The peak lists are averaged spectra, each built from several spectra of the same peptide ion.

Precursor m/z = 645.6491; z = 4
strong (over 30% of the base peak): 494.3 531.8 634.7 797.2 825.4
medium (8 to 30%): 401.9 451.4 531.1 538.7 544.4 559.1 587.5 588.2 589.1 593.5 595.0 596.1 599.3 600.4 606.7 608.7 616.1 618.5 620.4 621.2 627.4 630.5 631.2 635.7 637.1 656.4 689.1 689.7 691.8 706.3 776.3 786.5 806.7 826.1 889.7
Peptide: [+304.2054]-SLLALQGPLAAPVLQ[+0.9840]HLTK[+304.2054]
Probability: 0.99
Modified residues: an iTRAQ 8-plex tag on the N-terminus, deamidation on Q15 and an iTRAQ 8-plex tag on K19 | Monoisotopic mass: 2578.5672 Da | Share of listed intensity explained: 50% | Bonds covered: 5 of 18 | Order not shown by the fragments: S1-L3, A4-G7, P8-L9, A11-T18
Annotation:
| m/z | ion |
|---|---|
| 451.4 | y1+ |
| 656.4 | y9++ |
| 691.8 | y10++ |
| 797.2 | y12++ |
| 531.8 | y12+++ |
| 618.5 | b3+ |
| 494.3 | b7++ |
| 599.3 | b9++ |
| 634.7 | b10++ |
| 825.4 | y13++ or b14++ |
| 889.7 | y14++ or b15++ |

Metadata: The sample derives from Arabidopsis thaliana. MS2 fragmentation method: CID. MS2 resolution: low (0.5 m/z tolerance).